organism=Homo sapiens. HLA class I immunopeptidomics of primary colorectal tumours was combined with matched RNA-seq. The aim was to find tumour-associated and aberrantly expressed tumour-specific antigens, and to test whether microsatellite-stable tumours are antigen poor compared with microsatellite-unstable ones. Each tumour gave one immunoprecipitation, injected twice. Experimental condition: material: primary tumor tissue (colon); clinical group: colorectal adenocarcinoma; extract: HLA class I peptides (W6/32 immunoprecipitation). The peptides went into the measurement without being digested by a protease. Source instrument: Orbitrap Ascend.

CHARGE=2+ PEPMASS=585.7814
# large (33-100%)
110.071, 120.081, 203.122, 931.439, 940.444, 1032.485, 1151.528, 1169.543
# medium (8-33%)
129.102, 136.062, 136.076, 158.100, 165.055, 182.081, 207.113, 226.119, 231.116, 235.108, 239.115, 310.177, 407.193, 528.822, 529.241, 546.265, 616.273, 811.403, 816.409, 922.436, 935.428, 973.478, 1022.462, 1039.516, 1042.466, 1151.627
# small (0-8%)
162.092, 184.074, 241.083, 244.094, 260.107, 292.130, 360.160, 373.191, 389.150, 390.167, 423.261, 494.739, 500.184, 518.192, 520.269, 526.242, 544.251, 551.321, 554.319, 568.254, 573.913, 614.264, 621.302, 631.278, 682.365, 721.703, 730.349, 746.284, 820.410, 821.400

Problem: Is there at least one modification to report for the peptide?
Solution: No reportable modification.

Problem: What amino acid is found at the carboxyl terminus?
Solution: Y (tyrosine).

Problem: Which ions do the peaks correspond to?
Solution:
182.081: y1+ +Y
310.177: y2+ +K
423.261: y3+ +I
551.321: y4+ +Q
682.365: y5+ +M
811.403: y6+ +E
940.444: y7+ +E
1039.516: y8+ +V
231.116: b2+ +MV
360.160: b3+ +E
922.436: y7-H2O+
203.122: a2+
373.191: int MQI
389.150: int EMQ
518.192: int EEMQ
136.076: Y immonium

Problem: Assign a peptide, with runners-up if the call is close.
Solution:
#1 MVEEMQIKY	99%
Probably co-isolated: FSDYLHPQY/2 at m/z 585.27, with b2+ 235.108, y3+ 407.193, y4+ 544.251, y7+ 935.428, y8+ 1022.462